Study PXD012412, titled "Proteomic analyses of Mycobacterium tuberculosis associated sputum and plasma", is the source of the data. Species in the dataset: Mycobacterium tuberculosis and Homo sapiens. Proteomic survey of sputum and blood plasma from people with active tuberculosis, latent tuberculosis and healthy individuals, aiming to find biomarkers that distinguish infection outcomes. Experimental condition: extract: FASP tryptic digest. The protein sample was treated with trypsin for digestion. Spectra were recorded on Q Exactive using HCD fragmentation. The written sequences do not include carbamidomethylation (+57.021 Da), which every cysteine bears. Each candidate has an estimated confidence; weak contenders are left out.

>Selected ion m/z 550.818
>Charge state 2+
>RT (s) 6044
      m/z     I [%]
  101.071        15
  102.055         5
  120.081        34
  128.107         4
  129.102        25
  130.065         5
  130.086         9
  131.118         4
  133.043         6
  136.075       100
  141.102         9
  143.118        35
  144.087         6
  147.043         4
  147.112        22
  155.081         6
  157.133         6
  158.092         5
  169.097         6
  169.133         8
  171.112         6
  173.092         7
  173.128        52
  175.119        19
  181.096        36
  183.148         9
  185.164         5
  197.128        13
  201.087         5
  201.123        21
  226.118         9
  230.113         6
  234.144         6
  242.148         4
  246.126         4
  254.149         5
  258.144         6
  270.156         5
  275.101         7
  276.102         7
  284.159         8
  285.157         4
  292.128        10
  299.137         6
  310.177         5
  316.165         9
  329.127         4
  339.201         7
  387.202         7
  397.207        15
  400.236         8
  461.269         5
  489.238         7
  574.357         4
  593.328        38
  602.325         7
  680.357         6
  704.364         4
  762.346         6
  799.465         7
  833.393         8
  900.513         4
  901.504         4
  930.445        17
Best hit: TVTPQIINSK
Estimated confidence: confident, 99%
Lower-ranked matches: none
Modified residues: none
Calculated monoisotopic mass: 1099.6237 Da
Bond coverage: 6 of 9
Protein match: Alpha-actinin-4 (ACTN4, O43707)
Protein's organism: Homo sapiens
Cleavage: one end was not made by the enzyme
Residues whose order the peaks leave open: T1-V2, P4-Q5, I7-N8
Ion assignments: 101.071 imm(Q) | 129.102 y1-18 | 130.086 y1-17 | 147.112 y1 | 173.128 a2 | 201.123 b2 | 234.144 y2 | 284.159 b3-18 | 400.236 y7^2 | 461.269 y4 | 574.357 y5 | 799.465 y7 | 900.513 y8